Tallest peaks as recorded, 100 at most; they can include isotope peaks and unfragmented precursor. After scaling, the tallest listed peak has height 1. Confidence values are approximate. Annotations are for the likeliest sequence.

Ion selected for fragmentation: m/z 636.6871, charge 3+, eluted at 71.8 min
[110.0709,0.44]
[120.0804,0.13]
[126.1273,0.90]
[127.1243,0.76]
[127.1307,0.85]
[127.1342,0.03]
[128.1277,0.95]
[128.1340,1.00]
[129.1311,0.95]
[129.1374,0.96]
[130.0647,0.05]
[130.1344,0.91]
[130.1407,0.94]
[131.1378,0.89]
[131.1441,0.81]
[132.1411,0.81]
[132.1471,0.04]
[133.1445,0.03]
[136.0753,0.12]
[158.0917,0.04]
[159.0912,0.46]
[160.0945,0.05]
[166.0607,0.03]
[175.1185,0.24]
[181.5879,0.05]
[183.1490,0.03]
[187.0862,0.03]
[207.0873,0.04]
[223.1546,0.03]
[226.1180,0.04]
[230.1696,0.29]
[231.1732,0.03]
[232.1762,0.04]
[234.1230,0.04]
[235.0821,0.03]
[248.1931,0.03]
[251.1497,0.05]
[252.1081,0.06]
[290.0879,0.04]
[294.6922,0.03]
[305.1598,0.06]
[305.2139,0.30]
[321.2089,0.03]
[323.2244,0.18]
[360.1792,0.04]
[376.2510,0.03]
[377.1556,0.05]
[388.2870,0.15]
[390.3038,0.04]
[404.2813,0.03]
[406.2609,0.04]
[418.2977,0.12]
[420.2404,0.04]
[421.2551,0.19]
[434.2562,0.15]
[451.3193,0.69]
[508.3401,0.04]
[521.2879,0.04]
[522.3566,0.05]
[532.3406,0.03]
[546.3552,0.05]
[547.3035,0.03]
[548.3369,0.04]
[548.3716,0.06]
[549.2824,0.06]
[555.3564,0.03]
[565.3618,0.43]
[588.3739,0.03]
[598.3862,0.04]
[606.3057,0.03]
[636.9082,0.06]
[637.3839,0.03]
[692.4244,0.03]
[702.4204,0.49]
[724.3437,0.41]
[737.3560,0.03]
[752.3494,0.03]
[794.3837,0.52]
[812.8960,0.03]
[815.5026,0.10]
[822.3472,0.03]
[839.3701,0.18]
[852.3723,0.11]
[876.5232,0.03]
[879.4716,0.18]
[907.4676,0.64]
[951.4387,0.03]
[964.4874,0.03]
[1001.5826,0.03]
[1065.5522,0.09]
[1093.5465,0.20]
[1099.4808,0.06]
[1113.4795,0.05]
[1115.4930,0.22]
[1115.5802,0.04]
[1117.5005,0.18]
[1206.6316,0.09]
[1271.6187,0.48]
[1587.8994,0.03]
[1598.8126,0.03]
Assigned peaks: 110.0709 -> immonium H | 126.1273 -> tag reporter | 127.1243 -> tag reporter | 127.1307 -> tag reporter | 127.1342 -> tag reporter | 128.1277 -> tag reporter | 128.1340 -> tag reporter | 129.1311 -> tag reporter | 129.1374 -> tag reporter | 130.1344 -> tag reporter | 130.1407 -> tag reporter | 131.1378 -> tag reporter | 131.1441 -> tag reporter | 132.1411 -> tag reporter | 132.1471 -> tag reporter | 133.1445 -> tag reporter | 159.0912 -> immonium W | 160.0945 -> immonium W iso1 | 223.1546 -> internal-LH-CO | 251.1497 -> internal-LH | 252.1081 -> internal-HN | 305.2139 -> tag ion | 406.2609 -> a1 | 434.2562 -> b1 | 451.3193 -> y1 | 521.2879 -> b2 | 548.3369 -> y2-NH3 | 565.3618 -> y2 | 702.4204 -> y3 | 737.3560 -> b4 | 794.3837 -> b5 | 815.5026 -> y4 | 879.4716 -> a6 | 907.4676 -> b6 | 1001.5826 -> y5 | 1065.5522 -> a7 | 1093.5465 -> b7 | 1206.6316 -> b8
Candidate peptides:
1. [TMTpro]-ESDTGLWLHNK[TMTpro]: 0.99
Mass error: -0.2 ppm
Cleavages seen: 9 of 10
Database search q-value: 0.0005
Source protein: Negative elongation factor A (Nelfa, Q8BG30)
Residues: 6-16
Measured neutral mass: 1907.039 Da
Residues whose order the peaks leave open: D3-T4

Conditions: Material from Mus musculus was analysed. Experimental condition: material: chondrocytes; extract: total protein (unenriched); fraction: 04. The digesting enzyme was trypsin. Mass spectrometer used: Orbitrap Fusion Lumos.